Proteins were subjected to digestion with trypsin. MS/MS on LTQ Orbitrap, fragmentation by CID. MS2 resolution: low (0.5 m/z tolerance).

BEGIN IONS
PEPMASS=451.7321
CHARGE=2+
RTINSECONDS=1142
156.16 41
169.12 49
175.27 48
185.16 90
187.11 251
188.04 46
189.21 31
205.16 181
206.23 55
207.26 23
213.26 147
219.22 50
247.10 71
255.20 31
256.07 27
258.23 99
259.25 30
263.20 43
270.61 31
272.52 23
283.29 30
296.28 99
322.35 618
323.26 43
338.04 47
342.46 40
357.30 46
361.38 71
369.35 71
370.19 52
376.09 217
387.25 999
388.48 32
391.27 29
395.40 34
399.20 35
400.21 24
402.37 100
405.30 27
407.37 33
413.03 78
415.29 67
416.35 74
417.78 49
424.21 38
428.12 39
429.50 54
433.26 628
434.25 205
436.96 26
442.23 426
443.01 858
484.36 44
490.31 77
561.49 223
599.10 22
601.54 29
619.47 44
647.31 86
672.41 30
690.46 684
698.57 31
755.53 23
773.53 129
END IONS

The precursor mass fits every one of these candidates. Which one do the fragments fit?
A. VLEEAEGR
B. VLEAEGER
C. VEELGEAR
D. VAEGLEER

B - VLEAEGER. Match counts for b and y ions: 7 for A, 10 for B, 3 for C and 5 for D.

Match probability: 99%
Marked peaks:
| m/z | ion |
|---|---|
| 443.01 | prec-18(2+) |
| 690.46 | y6 |
| 561.49 | y5 |
| 213.26 | b2 |
| 402.37 | y7(2+) |
| 185.16 | a2 |
| 490.31 | y4 |
| 361.38 | y3 |
| 175.27 | y1 |
| 342.46 | b3 |
| 395.40 | b4-18 |
| 672.41 | y6-18 |